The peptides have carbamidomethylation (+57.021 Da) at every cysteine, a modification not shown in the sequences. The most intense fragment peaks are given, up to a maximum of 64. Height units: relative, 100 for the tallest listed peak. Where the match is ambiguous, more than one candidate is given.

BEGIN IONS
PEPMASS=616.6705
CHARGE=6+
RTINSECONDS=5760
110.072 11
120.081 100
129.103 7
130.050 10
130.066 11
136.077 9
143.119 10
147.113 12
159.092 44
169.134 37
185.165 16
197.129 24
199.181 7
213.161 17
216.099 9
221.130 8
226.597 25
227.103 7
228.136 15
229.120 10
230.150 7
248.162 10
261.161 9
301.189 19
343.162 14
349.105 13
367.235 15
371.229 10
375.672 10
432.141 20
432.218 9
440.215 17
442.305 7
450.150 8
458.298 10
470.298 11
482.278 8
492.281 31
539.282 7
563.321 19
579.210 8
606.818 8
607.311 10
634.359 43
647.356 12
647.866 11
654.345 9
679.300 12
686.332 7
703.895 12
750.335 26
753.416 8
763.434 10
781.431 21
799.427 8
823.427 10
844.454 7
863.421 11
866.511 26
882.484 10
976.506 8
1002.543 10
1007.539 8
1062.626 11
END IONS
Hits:
  GGLDPVTGGLWLTDIAHHHLAIAILFLIAGHM(ox)YR: 60%
  none of these: 40%
Neutral mass: 3693.979 Da
What each peak is:
y5	679.300
y5(3+)	227.103
y6	750.335
y6(2+)	375.672
y7	863.421
y7(2+)	432.218
y8	976.506
b3	228.136
b4	343.162
b5	440.215
b6	539.282
y7-CH4SO	799.427
TGG internal	216.099
imm(H)	110.072
imm(F)	120.081
imm(Y)	136.077
imm(W)	159.092

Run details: The sample was prepared from Arabidopsis thaliana. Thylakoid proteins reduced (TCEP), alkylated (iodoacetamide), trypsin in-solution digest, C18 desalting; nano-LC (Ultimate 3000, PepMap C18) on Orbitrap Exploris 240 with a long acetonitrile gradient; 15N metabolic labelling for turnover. Experimental condition: strain: Col-0; genotype: wild type; treatment: 15N metabolic labelling. Digestion protease: trypsin. Run on Orbitrap Exploris 240, fragmented with HCD.